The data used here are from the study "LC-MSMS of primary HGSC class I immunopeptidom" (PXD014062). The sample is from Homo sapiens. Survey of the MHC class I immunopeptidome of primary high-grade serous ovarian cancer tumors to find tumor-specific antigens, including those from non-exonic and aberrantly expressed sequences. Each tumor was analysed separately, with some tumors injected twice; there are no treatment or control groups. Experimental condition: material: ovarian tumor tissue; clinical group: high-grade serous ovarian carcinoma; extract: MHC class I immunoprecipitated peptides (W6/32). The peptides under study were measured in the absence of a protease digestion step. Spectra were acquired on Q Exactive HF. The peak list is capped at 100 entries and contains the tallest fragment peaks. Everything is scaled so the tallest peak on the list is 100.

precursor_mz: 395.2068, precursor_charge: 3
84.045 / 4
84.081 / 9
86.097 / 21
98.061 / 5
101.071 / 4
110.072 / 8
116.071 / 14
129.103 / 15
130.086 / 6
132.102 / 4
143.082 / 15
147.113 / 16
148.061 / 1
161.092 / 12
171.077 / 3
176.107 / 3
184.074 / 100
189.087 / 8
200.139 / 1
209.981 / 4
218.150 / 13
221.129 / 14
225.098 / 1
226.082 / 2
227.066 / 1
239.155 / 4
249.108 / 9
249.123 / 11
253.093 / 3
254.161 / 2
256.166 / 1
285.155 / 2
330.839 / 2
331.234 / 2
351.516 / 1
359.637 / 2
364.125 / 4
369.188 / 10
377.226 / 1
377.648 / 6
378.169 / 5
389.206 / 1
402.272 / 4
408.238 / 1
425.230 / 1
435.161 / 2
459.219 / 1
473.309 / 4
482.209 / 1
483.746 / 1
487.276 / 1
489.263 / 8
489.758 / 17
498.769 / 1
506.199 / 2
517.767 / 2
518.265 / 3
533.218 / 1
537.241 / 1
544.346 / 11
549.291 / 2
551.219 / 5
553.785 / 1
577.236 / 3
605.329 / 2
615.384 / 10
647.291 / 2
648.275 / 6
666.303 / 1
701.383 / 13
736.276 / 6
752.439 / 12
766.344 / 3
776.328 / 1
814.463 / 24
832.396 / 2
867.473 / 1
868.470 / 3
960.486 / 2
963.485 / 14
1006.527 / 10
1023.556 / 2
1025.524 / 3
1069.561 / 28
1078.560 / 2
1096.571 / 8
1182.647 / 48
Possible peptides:
  STQDHAAAAIAK	confident, 99%
Modified residues: none | Chemical formula: C49H82N16O18 | Calculated monoisotopic mass: 1182.5993 Da | Mass error: -0.6 ppm | Backbone bonds with an ion: 11 of 11 | Taxon: Homo sapiens | Precursor neutral mass: 1182.599 Da
Assignments: 147.113: y1, 218.150: y2, 331.234: y3, 402.272: y4, 473.309: y5, 544.346: y6, 615.384: y7, 752.439: y8, 867.473: y9, 1096.571: y11, 189.087: b2, 129.103: y1-H2O, 130.086: y1-NH3, 200.139: y2-H2O, 425.230: y9-H2O++, 489.263: y10-H2O++, 489.758: y10-NH3++, 1078.560: y11-H2O, 171.077: b2-H2O, 551.219: b5-H2O, 161.092: a2, 389.206: p-H2O+++, 256.166: internal AAI, 285.155: internal AAAA, 84.045: Imm-Q-NH3, 84.081: Imm-K-NH3, 86.097: Imm-L/I, 101.071: Imm-Q, 110.072: Imm-H